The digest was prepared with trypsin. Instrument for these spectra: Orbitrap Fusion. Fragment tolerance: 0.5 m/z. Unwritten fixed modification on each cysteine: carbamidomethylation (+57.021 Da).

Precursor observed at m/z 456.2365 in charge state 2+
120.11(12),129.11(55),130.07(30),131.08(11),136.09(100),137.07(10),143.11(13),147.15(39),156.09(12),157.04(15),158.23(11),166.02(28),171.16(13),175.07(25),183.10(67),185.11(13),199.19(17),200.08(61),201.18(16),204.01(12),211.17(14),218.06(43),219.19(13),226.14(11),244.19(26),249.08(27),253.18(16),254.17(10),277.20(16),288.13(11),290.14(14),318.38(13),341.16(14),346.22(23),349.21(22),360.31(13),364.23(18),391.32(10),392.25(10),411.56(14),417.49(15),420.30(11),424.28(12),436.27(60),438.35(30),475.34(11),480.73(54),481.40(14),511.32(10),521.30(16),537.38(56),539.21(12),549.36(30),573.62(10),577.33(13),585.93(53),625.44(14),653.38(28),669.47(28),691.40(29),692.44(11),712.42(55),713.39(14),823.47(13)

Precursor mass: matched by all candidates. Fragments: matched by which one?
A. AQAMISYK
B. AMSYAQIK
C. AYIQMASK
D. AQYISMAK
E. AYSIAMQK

D - AQYISMAK. The number of matched b and y ions is 4 for A, 3 for B, 3 for C, 8 for D and 2 for E.

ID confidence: confident, 99%
Ion assignments:
129.11  y1-18
136.09  imm(Y)
147.15  y1
183.10  b2-17
200.08  b2
218.06  y2
346.22  b3-17
349.21  y3
436.27  y4
549.36  y5
712.42  y6
713.39  y6 isotope
823.47  y7-17